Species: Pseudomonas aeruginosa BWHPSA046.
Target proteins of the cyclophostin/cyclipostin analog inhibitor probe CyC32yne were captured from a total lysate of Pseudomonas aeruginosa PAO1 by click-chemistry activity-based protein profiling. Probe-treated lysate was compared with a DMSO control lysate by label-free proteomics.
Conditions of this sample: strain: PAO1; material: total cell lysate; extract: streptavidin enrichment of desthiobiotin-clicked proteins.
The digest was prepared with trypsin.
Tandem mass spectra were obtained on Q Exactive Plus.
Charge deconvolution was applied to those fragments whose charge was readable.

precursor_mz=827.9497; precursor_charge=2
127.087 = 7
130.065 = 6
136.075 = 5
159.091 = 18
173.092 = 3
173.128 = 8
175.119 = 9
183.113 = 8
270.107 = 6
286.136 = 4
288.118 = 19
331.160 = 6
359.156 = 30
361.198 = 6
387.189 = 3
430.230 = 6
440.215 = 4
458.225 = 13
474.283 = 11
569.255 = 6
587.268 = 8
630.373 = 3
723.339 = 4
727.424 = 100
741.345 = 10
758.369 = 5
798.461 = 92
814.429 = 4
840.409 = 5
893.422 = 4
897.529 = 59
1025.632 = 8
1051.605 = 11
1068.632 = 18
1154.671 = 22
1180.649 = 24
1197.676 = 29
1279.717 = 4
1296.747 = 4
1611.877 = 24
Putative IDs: {"ATDAVEK[Carbamyl]VAPGVIWR": 0.90}
PTMs: carbamylation on K7 | Monoisotopic mass: 1653.8839 Da | Explained intensity: 83% | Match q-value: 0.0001 | Protein: ATP synthase subunit alpha (atpA, Q9HT18) | Position in protein: 126-140 | Measured neutral mass: 1653.885 Da
Fragment assignments:
mz,ion
159.091,Imm-W
173.092,b2
175.119,y1
270.107,b3-H2O
288.118,b3
331.160,a4
359.156,b4
361.198,y2
387.189,int(TDAV)
430.230,a5
440.215,b5-H2O
458.225,b5
474.283,y3
569.255,b6-H2O
587.268,b6
630.373,y5
727.424,y6
741.345,b7-NH3
758.369,b7
798.461,y7
840.409,b8-NH3
897.529,y8
1051.605,y9-NH3
1068.632,y9
1180.649,y10-NH3
1197.676,y10
1279.717,y11-NH3
1296.747,y11